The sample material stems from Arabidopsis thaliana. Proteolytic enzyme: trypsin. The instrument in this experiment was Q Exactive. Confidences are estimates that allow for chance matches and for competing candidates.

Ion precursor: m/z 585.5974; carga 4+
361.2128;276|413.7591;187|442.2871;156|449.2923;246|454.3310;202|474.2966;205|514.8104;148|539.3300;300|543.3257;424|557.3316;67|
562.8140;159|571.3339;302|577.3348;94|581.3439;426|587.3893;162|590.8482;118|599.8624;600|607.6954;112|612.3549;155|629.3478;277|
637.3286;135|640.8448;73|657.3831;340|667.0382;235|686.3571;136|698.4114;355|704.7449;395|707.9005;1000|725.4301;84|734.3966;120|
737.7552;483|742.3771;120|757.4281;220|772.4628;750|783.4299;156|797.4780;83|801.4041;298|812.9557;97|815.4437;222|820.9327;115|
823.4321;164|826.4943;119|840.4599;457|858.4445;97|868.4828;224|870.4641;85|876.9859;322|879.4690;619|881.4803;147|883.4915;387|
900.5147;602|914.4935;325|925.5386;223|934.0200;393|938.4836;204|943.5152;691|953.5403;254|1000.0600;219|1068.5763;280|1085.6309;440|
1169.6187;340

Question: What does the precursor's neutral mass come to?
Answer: Multiplying (m/z − 1.00728) by 4 gives a neutral mass of 2338.360 Da.

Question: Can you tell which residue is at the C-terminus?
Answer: Lysine [K].

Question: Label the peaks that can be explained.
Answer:
- 361.2128: y_3 +DVK
- 474.2966: y_4 +L
- 772.4628: y_7 +GQL
- 900.5147: y_8 +Q
- 514.8104: y_9^2 +K
- 1085.6309: y_10 +G
- 543.3257: y_10^2
- 599.8624: y_11^2 +L
- 657.3831: y_12^2 +D
- 707.9005: y_13^2 +T
- 757.4281: y_14^2 +V
- 879.4690: y_16^2 +ED
- 943.5152: y_17^2 +K
- 629.3478: y_17^3
- 1000.0600: y_18^2 +L
- 667.0382: y_18^3
- 704.7449: y_19^3 +I
- 737.7552: y_20^3 +V
- 454.3310: b_4
- 826.4943: b_7 +KED
- 413.7591: b_7^2
- 571.3339: b_10^2 +VTD
- 812.9557: b_15^2
- 876.9859: b_16^2 +Q
- 698.4114: y_6-17
- 883.4915: y_8-17
- 590.8482: y_11-18^2
- 870.4641: y_16-18^2
- 562.8140: b_10-17^2
- 868.4828: b_16-17^2
- 581.3439: precursor-17^4

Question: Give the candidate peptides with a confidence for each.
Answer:
* KVILKEDVTDLGKQGQLLDVK: 0.99

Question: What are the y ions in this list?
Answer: y3, y4, y7, y8, y9, y10, y11, y12, y13, y14, y16, y17, y18, y19 and y20.

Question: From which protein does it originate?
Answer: Large ribosomal subunit protein bL9c (RPL9, P25864), residues 51 to 71 (other genes whose proteins hold it: 2).

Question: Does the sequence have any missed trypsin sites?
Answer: 3, located after K1, K5 and K13.